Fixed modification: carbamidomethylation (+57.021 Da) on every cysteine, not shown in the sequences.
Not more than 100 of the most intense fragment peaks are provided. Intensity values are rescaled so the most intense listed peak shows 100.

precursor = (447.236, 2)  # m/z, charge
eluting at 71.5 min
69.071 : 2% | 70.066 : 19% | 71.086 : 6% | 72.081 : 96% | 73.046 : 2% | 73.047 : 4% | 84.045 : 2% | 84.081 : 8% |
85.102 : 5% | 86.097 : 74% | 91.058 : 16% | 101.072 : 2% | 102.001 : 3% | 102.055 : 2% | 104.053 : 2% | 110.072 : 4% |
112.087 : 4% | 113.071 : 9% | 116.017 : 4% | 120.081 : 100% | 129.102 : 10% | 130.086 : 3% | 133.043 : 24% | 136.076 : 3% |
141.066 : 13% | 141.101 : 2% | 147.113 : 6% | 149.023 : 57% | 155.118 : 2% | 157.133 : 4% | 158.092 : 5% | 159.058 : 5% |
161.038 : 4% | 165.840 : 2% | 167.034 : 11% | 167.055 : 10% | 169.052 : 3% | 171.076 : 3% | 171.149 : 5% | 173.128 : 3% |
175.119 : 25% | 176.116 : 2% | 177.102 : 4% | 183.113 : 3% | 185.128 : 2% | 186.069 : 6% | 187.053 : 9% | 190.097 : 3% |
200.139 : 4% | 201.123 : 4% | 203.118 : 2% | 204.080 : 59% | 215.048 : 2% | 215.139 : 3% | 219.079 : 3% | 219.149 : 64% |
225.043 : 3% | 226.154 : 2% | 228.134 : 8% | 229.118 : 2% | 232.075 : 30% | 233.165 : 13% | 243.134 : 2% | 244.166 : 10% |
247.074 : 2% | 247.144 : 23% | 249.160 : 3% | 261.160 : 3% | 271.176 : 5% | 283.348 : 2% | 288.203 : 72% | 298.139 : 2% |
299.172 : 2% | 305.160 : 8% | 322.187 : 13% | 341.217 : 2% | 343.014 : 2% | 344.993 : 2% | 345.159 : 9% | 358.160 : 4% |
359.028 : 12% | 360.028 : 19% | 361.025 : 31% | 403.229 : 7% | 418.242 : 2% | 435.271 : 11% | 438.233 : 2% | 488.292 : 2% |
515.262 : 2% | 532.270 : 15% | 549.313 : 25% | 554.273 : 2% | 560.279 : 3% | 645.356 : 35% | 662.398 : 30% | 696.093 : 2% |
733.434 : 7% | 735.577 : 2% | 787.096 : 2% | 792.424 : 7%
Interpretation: CALNIFR
Confidence in the match: 99%
Molecular formula: C39H64N12O10S; Theoretical neutral mass: 892.4589 Da; Bond coverage: 6 of 6; Precursor neutral mass: 892.457 Da; Residues the ladder does not order: none
Interpreted peaks: 86.097 [immonium L/I], 112.087 [immonium R-17], 120.081 [immonium F], 133.043 [a1], 158.092 [y1-17], 175.119 [y1], 204.080 [a2], 232.075 [b2], 299.172 [int(ALN)], 305.160 [y2-17], 322.187 [y2], 341.217 [int(LNI)], 345.159 [b3], 418.242 [y3-17], 435.271 [y3], 438.233 [p-18(2+)], 549.313 [y4], 554.273 [b5-18], 662.398 [y5], 733.434 [y6]
Another precursor seems to contribute: VFIEDLR/2 at m/z 446.25, with 247.144 [b2], 288.203 [y2], 403.229 [y3], 532.270 [y4], 645.356 [y5], 792.424 [y6]

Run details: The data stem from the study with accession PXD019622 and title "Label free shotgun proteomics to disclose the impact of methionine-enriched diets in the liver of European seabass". The sample was obtained from Dicentrarchus labrax. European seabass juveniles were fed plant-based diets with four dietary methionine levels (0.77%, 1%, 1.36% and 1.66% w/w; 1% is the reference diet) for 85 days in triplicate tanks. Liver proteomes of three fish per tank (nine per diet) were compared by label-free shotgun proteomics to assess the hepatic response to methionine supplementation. The protein sample was treated with trypsin for digestion. The instrument was Q Exactive.